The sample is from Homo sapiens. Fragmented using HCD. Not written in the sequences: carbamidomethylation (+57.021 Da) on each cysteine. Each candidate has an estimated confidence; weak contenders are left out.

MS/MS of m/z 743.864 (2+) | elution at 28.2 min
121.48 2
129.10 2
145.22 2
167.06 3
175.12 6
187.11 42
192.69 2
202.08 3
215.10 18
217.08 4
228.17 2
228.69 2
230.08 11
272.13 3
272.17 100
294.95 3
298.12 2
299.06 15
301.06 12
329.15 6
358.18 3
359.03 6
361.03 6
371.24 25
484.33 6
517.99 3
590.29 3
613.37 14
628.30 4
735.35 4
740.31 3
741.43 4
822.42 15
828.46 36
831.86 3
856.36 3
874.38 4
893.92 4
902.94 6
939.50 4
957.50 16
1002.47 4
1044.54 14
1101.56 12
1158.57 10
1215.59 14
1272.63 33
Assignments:
m/z 175.12: y1 +R
m/z 272.17: y2 +P
m/z 371.24: y3 +V
m/z 484.33: y4 +L
m/z 613.37: y5 +E
m/z 741.43: y6 +Q
m/z 828.46: y7 +S
m/z 957.50: y8 +E
m/z 1044.54: y9 +S
m/z 1101.56: y10 +G
m/z 1158.57: y11 +G
m/z 1215.59: y12 +G
m/z 1272.63: y13 +G
m/z 215.10: b2 +DV
m/z 272.13: b3 +G
m/z 329.15: b4 +G
m/z 939.50: y8-H2O
m/z 628.30: y13-NH3++
m/z 187.11: a2
m/z 735.35: p-NH3++
m/z 202.08: internal GGS
m/z 217.08: internal SE
Candidate: DVGGGGSESQELVPR
Chance of being right: 0.99
Modified residues: none; Formula: C60H99N19O25; Calculated mass: 1485.7059 Da; Matched intensity: 76%; Bond coverage: 13 of 14; Protein: Smad nuclear-interacting protein 1 (SNIP1, Q8TAD8); Position in protein: 194-208; Observed mass: 1485.713 Da; Residues whose order the peaks leave open: D1-V2